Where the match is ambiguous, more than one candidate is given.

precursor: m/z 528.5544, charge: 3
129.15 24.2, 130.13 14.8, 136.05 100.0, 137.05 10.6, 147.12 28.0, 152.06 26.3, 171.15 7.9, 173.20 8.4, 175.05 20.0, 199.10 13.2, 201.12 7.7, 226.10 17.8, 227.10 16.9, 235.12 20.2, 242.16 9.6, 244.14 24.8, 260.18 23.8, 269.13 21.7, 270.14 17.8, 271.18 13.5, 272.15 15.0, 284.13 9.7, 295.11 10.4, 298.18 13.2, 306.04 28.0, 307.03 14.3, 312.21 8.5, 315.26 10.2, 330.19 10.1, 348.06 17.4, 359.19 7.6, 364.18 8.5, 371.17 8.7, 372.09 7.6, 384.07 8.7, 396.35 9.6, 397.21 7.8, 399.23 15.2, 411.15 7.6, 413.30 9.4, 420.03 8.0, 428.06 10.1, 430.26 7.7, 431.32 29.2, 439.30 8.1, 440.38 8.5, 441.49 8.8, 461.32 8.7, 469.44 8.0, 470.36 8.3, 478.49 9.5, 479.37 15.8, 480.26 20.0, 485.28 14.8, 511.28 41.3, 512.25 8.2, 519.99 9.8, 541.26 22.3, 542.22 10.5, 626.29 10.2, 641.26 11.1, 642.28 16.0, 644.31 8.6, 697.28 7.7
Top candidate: TAS(ph)EGSEAETPEAPK
Reliability: 40%
Other contenders: TASEGSEAET(ph)PEAPK [30%]; TASEGS(ph)EAETPEAPK [20%]; T(ph)ASEGSEAETPEAPK [10%]
Too few site-determining ions to place the modification firmly.
From protein: La-related protein 7 (Larp7, Q05CL8)
Organism: Mus musculus
Measured neutral mass: 1582.641 Da
Assigned peaks, taking the likeliest candidate: 147.12 y1, 173.20 b2, 242.16 b3-H3PO4, 244.14 y2, 315.26 y3, 371.17 b4-H3PO4, 428.06 b5-H3PO4, 541.26 y5, 542.22 y5 isotope, 642.28 y6, 697.28 y13-H2O^2

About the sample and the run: Taxon: Mus musculus. These spectra were measured on Orbitrap Fusion Lumos. Fragment masses are of low resolution, good to about 0.5 m/z.